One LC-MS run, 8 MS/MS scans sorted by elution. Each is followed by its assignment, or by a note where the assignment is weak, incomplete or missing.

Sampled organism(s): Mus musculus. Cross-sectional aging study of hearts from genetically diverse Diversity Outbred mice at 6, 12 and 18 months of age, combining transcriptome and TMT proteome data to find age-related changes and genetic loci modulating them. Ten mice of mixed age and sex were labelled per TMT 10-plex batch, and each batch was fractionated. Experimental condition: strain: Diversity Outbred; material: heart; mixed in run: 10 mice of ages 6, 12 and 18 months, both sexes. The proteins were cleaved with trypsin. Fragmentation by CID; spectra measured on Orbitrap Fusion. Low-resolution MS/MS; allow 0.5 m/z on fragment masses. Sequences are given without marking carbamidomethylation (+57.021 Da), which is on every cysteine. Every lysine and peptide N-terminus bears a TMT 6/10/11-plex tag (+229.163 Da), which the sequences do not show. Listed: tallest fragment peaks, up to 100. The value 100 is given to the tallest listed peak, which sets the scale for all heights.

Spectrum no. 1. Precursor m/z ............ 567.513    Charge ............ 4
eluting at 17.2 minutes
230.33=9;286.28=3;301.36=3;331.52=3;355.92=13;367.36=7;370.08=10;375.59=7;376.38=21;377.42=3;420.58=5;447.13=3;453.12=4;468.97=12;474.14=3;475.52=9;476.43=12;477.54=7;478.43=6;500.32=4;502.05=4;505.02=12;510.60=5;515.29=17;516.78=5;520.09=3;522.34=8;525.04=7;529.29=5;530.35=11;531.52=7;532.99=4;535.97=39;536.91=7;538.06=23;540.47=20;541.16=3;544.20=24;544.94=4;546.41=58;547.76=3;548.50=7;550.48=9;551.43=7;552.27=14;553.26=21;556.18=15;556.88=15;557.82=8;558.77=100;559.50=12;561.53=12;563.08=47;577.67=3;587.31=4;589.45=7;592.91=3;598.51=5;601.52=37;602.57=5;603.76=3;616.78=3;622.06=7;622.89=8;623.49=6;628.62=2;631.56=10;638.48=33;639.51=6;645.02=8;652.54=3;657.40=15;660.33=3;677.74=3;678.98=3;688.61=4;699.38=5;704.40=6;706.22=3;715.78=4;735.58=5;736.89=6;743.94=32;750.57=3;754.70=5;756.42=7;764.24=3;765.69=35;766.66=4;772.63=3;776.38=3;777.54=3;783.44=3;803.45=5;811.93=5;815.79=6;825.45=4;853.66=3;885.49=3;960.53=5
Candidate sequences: none found

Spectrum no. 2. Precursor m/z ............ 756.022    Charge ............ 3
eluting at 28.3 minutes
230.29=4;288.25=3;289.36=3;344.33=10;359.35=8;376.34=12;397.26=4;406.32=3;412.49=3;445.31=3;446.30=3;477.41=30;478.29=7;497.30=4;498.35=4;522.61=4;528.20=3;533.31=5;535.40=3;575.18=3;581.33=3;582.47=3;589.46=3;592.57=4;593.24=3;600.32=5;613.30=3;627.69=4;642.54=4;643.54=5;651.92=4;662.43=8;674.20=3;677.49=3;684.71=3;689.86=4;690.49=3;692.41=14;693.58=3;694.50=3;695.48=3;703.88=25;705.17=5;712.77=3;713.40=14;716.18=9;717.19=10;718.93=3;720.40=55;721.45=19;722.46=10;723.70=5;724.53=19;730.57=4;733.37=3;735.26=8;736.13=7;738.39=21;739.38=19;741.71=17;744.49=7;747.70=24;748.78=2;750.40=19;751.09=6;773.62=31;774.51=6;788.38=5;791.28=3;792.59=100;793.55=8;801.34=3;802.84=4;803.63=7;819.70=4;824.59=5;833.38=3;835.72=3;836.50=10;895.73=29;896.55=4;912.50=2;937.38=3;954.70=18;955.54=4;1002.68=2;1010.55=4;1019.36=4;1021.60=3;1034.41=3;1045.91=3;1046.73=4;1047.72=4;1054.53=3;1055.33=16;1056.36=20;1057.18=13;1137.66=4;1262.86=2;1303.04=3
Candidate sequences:
1) ESSESTNTTIEDEDTK with a sodium ion in place of a proton (+21.982 Da) (unlocalised) [strong, 90%]
Fragment matches: y1 376.34 | y2 477.41 | y2 13C 478.29 | y9^2 651.92 | b4 662.43 | b11^2 716.18 | b12^2 773.62 | y5 836.50 | b14^2 895.73 | y15^2 954.70

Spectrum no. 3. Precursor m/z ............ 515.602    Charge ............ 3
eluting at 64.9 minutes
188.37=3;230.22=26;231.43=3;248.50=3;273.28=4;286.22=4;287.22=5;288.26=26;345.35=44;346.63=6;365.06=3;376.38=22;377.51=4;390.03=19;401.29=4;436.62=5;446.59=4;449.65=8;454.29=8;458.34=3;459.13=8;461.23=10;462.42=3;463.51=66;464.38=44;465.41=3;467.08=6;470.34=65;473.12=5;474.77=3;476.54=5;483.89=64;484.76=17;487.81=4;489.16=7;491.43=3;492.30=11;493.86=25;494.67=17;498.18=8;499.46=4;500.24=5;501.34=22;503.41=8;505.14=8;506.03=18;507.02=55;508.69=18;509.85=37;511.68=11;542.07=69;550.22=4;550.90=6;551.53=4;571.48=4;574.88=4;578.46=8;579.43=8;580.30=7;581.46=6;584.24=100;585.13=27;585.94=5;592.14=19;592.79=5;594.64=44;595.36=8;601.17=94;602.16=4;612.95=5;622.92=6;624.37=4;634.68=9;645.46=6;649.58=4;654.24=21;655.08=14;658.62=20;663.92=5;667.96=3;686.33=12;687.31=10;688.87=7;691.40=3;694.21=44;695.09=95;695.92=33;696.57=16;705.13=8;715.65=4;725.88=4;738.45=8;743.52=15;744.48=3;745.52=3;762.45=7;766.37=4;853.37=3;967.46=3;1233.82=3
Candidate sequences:
1) DIAWTEDSK plus a sodium ion in place of a proton (+21.982 Da), site not determined [strong, 90%]
Fragment matches: b1 345.35 | y1 376.38 | y1 13C 377.51 | b2 458.34 | y2 463.51 | a3 501.34 | y6^2 508.69 | prec-H2O^3 509.85 | b7^2 542.07 | y3 578.46 | y8-H2O^2 592.14 | y8^2 601.17 | b4 715.65 | b6 967.46

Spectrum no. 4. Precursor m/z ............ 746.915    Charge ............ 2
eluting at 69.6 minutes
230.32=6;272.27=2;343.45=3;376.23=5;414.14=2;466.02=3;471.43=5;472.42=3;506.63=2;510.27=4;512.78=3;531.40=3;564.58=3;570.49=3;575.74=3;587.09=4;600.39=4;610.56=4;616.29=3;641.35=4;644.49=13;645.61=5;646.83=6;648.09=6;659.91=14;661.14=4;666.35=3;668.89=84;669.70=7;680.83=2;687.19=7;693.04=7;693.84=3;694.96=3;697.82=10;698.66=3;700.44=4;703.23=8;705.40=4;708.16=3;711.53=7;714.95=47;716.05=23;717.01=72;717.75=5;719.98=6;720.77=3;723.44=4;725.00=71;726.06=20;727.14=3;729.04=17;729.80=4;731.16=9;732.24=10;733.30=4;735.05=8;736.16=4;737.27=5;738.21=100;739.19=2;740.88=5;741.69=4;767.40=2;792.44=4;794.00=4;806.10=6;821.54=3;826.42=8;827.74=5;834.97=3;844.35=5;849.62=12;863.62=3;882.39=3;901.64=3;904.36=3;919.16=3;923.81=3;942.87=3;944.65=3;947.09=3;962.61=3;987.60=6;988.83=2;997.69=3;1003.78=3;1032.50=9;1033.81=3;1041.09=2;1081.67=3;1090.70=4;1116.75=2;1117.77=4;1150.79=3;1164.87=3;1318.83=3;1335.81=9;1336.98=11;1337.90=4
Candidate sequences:
1) LQVAGEITTGPR plus a sodium ion in place of a proton (+21.982 Da), site not determined [moderate, 70%]
Fragment matches: y2 272.27 | b2 471.43 | y5 531.40 | b3 570.49 | b4 641.35 | y6 644.49 | y6 13C 645.61 | prec-H2O^2 738.21 | b6 849.62 | b7 962.61 | b11 1318.83

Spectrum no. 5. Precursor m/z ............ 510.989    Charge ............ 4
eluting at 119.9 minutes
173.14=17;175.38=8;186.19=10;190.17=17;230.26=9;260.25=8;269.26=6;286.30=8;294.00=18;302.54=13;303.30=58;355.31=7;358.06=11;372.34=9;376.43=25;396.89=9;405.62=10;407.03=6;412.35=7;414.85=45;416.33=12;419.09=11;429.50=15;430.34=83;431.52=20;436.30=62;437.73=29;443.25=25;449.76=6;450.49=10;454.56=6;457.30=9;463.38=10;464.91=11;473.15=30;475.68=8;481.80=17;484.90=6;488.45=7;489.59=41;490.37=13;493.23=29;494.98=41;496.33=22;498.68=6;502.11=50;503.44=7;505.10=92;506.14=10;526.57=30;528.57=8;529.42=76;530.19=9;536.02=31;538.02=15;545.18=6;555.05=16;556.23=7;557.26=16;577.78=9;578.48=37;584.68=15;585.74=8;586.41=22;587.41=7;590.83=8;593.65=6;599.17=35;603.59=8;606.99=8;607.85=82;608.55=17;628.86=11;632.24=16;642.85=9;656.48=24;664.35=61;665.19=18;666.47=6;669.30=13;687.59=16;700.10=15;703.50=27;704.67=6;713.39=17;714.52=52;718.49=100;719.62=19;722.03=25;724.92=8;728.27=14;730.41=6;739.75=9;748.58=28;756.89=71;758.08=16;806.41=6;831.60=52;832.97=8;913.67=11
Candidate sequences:
1) TVVGQITVDMMYGGM[Oxidation]R plus a calcium ion in place of two protons (+37.947 Da), site not determined [strong, 90%]
Fragment matches: a1 303.30 | b2-H2O 412.35 | b2 430.34 | b2 13C 431.52 | y4 436.30 | y8-H2O^2 498.68 | b3 529.42 | y9^2 557.26 | b4 586.41 | b4 13C 587.41 | b9^2 590.83 | y5 599.17 | y10^2 607.85 | b10^2 656.48 | y11^2 664.35 | b5 714.52 | b11^2 722.03 | y12^2 728.27 | y6 730.41 | y13^2 756.89 | y14^2 806.41

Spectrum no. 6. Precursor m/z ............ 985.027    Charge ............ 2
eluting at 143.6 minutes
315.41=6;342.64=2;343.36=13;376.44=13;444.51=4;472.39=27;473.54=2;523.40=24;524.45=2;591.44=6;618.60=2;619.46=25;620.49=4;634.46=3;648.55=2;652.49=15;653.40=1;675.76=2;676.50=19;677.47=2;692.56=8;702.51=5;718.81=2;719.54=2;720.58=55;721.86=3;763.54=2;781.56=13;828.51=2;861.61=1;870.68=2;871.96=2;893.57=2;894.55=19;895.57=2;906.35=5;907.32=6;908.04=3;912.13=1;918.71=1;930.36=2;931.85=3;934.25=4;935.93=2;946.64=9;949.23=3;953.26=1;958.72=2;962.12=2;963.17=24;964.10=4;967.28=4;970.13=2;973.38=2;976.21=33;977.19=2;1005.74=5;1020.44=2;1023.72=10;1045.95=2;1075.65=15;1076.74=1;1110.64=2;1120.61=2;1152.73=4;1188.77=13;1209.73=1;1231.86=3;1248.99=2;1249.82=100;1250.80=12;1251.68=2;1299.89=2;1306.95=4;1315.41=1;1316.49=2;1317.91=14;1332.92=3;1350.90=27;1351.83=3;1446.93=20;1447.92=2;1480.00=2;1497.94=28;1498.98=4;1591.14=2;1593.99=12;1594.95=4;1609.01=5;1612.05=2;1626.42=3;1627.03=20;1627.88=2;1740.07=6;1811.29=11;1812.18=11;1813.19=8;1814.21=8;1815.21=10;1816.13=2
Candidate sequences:
1) IEFTPEQ[Deamidated]IEEFK [very strong, 99%]
Calculated mass: 1968.0498 Da
Fragment matches: a1 315.41 | b1 343.36 | y1 376.44 | a2 444.51 | b2 472.39 | b2 13C 473.54 | y2 523.40 | y2 13C 524.45 | a3 591.44 | b3 619.46 | b3 13C 620.49 | y3-H2O 634.46 | y3 652.49 | y3 13C 653.40 | a4 692.56 | b4-H2O 702.51 | b4 720.58 | y4 781.56 | y5 894.55 | y5 13C 895.57 | b6 946.64 | prec-H2O^2 976.21 | y6-H2O 1005.74 | y6 1023.72 | b7 1075.65 | b7 13C 1076.74 | y7 1152.73 | b8 1188.77 | y8-H2O 1231.86 | y8 1249.82 | y8 13C 1250.80 | b9-H2O 1299.89 | b9 1317.91 | y9-H2O 1332.92 | y9 1350.90 | y9 13C 1351.83 | b10 1446.93 | b10 13C 1447.92 | y10-H2O 1480.00 | y10 1497.94 | y10 13C 1498.98 | b11 1593.99 | b11 13C 1594.95 | y11-H2O 1609.01 | y11 1627.03 | y11 13C 1627.88

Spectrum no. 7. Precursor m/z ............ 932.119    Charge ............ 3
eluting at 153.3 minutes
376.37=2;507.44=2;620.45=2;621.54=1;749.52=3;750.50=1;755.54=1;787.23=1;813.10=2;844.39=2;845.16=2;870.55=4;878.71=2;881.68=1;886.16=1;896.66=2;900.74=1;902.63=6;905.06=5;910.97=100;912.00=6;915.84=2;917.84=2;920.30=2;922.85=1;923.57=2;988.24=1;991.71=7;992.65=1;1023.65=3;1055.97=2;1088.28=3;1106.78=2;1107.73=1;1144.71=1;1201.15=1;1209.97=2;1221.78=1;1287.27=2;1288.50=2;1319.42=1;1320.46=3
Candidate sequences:
1) MM[Oxidation]LQATGETITEDDIEELMK with a sodium ion in place of a proton (+21.982 Da); the site is not settled [very weak, 20%]
2) M[Oxidation]MLQATGETITEDDIEELMK and a sodium ion in place of a proton (+21.982 Da), position not fixed by the fragments [very weak, 15%]
The site of the modification is ambiguous.
Fragment matches for the leading candidate: b14^2 902.63 | y6 991.71 | y6 13C 992.65 | y7 1106.78

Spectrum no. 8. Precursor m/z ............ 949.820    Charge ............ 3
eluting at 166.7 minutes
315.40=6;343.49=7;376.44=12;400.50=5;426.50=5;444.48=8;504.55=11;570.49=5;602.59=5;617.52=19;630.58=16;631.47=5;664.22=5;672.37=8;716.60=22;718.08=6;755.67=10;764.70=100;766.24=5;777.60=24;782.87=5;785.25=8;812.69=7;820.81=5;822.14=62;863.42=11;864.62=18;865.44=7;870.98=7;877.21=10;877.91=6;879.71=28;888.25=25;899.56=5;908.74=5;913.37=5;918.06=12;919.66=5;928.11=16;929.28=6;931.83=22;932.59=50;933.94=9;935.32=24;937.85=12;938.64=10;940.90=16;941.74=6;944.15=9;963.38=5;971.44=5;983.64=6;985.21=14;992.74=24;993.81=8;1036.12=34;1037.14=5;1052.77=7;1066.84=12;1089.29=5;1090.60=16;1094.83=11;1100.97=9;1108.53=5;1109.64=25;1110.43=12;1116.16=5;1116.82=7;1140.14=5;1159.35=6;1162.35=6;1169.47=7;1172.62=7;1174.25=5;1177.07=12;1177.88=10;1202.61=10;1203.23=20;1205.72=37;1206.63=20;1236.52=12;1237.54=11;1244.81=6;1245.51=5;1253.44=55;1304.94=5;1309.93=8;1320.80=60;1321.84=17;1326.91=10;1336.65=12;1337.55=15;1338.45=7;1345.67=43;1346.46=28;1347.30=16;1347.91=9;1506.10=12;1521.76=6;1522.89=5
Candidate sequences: unassigned